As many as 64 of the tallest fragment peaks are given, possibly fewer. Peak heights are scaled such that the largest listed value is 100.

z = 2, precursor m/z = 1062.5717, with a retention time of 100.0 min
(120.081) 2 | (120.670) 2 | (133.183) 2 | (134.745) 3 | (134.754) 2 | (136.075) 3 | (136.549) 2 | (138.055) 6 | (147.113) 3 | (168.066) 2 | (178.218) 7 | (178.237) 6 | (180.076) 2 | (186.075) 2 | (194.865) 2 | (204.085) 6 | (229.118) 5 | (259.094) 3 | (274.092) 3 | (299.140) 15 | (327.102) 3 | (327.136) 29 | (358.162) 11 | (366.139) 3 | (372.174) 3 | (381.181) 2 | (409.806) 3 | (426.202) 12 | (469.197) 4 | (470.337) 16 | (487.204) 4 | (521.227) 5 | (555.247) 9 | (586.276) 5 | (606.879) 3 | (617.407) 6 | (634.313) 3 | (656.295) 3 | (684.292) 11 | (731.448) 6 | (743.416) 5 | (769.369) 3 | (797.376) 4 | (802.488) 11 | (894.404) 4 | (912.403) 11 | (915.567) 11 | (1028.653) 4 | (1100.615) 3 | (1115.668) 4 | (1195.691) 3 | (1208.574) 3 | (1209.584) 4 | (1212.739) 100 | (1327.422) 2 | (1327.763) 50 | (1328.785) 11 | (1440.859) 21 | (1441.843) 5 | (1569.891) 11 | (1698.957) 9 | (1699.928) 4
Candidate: YYVEELDPSLLANFPLLK
How sure: high, 99%
Modifications: none; Formula: C102H154N20O29; Theoretical neutral mass: 2123.1191 Da; Backbone bonds with an ion: 14 of 17; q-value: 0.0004; Specificity: one end was not made by the enzyme
Peak assignments: y_1 = 147.11, y_4 = 470.34, y_5 = 617.41, y_6 = 731.45, y_7 = 802.49, y_8 = 915.57, y_9 = 1028.65, y_10 = 1115.67, y_11 = 1212.74, y_11^2 = 606.88, y_12 = 1327.76, y_13 = 1440.86, y_14 = 1569.89, y_15 = 1698.96, b_2 = 327.14, b_3 = 426.20, b_4 = 555.25, b_5 = 684.29, b_6 = 797.38, b_7 = 912.40, b_10 = 1209.58, y_11-NH3 = 1195.69, b_7-H2O = 894.40, a_2 = 299.14, a_5 = 656.30, internal-VE = 229.12, internal-EE = 259.09, internal-VEE = 358.16, internal-EELD = 487.20, internal-YVEE = 521.23, immonium F = 120.08, immonium Y = 136.08

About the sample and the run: Protease for the digest: trypsin. Acquired on Orbitrap Fusion Lumos with HCD.